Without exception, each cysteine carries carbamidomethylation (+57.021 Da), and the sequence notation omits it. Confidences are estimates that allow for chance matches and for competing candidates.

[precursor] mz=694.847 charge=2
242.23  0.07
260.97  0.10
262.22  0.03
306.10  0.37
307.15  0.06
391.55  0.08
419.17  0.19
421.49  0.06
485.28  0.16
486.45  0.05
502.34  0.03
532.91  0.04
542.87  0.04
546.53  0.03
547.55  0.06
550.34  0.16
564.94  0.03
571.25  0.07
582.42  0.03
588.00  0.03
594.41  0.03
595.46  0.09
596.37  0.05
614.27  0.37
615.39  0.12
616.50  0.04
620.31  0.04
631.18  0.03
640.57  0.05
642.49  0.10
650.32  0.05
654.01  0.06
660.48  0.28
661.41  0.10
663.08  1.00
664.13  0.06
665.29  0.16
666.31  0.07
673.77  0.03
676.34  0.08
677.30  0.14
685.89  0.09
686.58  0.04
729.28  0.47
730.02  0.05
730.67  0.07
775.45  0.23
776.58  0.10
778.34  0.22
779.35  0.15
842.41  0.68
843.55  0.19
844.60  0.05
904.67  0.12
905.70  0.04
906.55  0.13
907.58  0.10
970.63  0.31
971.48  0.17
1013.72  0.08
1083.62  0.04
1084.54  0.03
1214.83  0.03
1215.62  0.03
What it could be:
* TGFLKIDEYM[Oxidation]R	99%
Modifications: oxidation on M10; Chemical formula: C62H97N15O19S; Matched intensity: 50%; Bonds covered: 6 of 10
Peaks accounted for: [(485.28, "y3+"), (614.27, "y4+"), (729.28, "y5+"), (842.41, "y6+"), (970.63, "y7+"), (1083.62, "y8+"), (306.10, "b3+"), (419.17, "b4+"), (660.48, "b6+"), (775.45, "b7+"), (642.49, "b6-H2O+"), (685.89, "prec-H2O++"), (486.45, "y3+ isotope"), (615.39, "y4+ isotope"), (661.41, "b6+ isotope"), (776.58, "b7+ isotope"), (843.55, "y6+ isotope"), (971.48, "y7+ isotope"), (1084.54, "y8+ isotope")]

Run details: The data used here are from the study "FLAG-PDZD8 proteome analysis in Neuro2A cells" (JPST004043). The sample was prepared from Mus musculus. The study identifies proteins that bind PDZD8 in mouse Neuro2A cells. FLAG-PDZD8 complexes were purified with anti-FLAG antibody from cells stably expressing FLAG-PDZD8 or a control vector, and peptides found in the control were subtracted from those in the FLAG-PDZD8 pull-down. Experimental condition: strain: Neuro2A; material: anti-FLAG immunoprecipitate from whole cell extract; extract: anti-FLAG affinity purification, SDS-PAGE. The peptides result from digestion with trypsin. Acquisition instrument: LTQ Orbitrap. Fragment masses are of low resolution, good to about 0.5 m/z.